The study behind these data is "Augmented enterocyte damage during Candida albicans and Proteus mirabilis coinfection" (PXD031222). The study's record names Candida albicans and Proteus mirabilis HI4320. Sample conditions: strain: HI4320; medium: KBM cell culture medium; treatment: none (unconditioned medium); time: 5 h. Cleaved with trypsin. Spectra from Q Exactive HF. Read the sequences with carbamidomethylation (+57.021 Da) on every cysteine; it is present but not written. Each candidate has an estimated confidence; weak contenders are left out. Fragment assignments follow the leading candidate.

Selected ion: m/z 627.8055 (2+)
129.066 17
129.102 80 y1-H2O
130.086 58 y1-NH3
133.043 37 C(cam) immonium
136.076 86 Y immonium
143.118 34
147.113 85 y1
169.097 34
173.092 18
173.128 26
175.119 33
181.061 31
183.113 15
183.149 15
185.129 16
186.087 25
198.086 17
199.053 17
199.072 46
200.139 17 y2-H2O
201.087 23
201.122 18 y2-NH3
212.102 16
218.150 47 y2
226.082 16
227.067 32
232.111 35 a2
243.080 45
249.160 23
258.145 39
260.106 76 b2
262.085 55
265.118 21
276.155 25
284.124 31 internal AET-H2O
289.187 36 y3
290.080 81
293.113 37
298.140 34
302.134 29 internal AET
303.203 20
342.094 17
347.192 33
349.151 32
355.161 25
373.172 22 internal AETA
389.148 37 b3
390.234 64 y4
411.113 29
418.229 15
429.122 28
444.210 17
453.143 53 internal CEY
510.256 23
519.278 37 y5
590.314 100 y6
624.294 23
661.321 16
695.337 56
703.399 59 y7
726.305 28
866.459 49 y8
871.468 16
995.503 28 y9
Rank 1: VCEYIAETAAK (confidence 99%)
Modified residues: only the fixed ones; Calculated monoisotopic mass: 1253.5962 Da; Bond coverage: 9 of 10; Measured neutral mass: 1253.596 Da; Residues whose order the peaks leave open: V1-C2
Further peaks fit a co-eluting peptide: QDDSLANYAEK/2 at m/z 627.29, with y2 276.155, y3 347.192, y4 510.256, y5 624.294, y6 695.337